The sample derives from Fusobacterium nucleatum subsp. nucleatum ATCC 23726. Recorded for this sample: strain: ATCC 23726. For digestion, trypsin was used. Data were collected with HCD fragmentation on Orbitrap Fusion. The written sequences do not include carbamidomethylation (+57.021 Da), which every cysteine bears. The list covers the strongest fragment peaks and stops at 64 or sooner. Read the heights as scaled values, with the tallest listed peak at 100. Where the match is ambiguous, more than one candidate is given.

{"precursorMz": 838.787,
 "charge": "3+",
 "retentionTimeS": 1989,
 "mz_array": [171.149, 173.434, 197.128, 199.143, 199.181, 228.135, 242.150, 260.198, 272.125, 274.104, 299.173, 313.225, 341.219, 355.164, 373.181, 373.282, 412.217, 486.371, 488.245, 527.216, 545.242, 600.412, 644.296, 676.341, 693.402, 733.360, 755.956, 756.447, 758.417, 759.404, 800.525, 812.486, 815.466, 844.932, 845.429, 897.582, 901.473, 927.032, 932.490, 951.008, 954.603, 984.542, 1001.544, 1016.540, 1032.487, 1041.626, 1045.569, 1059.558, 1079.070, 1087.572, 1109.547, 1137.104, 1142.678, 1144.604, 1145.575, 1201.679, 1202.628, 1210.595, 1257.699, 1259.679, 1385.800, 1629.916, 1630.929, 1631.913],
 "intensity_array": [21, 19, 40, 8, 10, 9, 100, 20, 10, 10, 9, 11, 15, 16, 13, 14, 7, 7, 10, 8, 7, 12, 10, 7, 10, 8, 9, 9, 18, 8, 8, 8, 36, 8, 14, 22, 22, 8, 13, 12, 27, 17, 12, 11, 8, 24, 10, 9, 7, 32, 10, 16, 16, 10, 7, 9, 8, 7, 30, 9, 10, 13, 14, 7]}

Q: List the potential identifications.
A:
1. AAVVGDTVGDPFKDTSGPSLNILIK: confident

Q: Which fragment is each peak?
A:
internal VV-CO 171.15
internal VV 199.14
internal LN 228.14
b3 242.15
y2 260.20
internal VGD 272.13
internal GDT 274.10
a4 313.23
b4 341.22
y3 373.28
internal PSLN 412.22
y4 486.37
y5 600.41
y13^2 693.40
y14-NH3^2 758.42
y7 800.53
y15^2 815.47
y8 897.58
y17^2 901.47
y18^2 951.01
y9 954.60
y19^2 1001.54
y10 1041.63
y21-NH3^2 1079.07
y21^2 1087.57
y22^2 1137.10
y11 1142.68
y12 1257.70
y13 1385.80
y15 1629.92
y15 isotope 1630.93

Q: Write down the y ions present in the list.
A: y2, y3, y4, y5, y7, y8, y9, y10, y11, y12, y13, y15, y17, y18, y19, y21 and y22.